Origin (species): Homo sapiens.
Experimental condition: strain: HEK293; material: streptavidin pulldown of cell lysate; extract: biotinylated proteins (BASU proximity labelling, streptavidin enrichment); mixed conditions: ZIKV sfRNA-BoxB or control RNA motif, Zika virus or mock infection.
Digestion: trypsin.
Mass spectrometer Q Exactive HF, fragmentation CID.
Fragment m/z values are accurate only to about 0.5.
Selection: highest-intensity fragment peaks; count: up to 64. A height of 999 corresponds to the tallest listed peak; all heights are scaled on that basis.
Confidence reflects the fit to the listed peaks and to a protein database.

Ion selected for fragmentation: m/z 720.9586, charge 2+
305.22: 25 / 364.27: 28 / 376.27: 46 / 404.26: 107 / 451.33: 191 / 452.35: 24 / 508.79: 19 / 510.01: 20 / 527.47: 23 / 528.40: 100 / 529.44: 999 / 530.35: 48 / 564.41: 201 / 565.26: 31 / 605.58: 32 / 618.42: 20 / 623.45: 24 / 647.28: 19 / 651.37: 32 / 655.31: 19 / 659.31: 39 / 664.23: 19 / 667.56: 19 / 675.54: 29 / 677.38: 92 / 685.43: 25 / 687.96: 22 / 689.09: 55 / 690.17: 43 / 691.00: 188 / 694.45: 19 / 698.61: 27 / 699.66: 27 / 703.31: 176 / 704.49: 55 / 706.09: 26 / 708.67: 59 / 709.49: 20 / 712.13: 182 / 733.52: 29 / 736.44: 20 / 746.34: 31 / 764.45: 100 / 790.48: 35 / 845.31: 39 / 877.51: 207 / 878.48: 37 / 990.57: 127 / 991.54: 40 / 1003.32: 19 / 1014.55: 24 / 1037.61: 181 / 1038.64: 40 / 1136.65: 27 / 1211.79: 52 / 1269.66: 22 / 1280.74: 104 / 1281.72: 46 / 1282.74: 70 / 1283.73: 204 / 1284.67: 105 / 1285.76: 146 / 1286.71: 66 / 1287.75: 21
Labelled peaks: 376.27 -> a1, 404.26 -> b1, 451.33 -> y1, 452.35 -> y1 isotope, 564.41 -> y2, 565.26 -> y2 isotope, 623.45 -> a3, 651.37 -> b3, 677.38 -> y3, 712.13 -> precursor-18(2+), 736.44 -> a4, 746.34 -> b4-18, 764.45 -> b4, 790.48 -> y4, 877.51 -> b5 or y5, 990.57 -> b6, 991.54 -> b6 isotope, 1037.61 -> y6, 1038.64 -> y6 isotope
Peptide: (tmtpro)-VC(cam)SLILK(tmtpro)
Reliability: 99%
Precursor mass error: -0.3 ppm
Cleavages seen: 5 of 6
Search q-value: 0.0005
Source protein: Calmodulin-regulated spectrin-associated protein 1 (CAMSAP1, Q5T5Y3)
Protein positions: 91-97
Taxon: Homo sapiens
Measured neutral mass: 1439.903 Da